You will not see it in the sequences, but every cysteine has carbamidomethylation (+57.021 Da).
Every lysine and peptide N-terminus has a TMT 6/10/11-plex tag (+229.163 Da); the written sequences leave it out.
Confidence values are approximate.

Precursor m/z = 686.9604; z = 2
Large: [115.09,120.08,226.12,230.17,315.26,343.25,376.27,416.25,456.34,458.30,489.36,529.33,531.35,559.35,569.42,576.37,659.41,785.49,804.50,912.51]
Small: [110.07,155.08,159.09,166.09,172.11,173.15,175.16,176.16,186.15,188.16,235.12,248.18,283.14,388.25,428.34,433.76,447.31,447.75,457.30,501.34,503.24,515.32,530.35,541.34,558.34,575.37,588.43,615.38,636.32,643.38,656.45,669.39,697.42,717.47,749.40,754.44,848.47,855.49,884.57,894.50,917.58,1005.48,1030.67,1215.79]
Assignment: LIISEVLK
Reliability: 99%
Calculated mass: 1371.9107 Da
Bonds covered: 7 of 7
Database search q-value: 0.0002
Source protein: Protein mono-ADP-ribosyltransferase PARP14 (Parp14, Q2EMV9)
Precursor neutral mass: 1371.906 Da
Assignments:
- 376.27: y1
- 489.36: y2
- 588.43: y3
- 717.47: y4
- 804.50: y5
- 917.58: y6
- 1030.67: y7
- 343.25: b1
- 456.34: b2
- 569.42: b3
- 656.45: b4
- 785.49: b5
- 884.57: b6
- 315.26: a1
- 428.34: a2
- 230.17: intact tag

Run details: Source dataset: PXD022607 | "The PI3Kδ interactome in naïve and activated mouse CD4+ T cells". The analysed material came from Mus musculus. Streptavidin pull-down of p110δ-AviTag or control from lysates; in-gel trypsin digestion; TMT10plex labelling; high-pH reversed-phase fractionation; nLC-MS/MS on Q Exactive Plus with HCD. Protein cleavage by trypsin. These are HCD spectra acquired on Q Exactive Plus.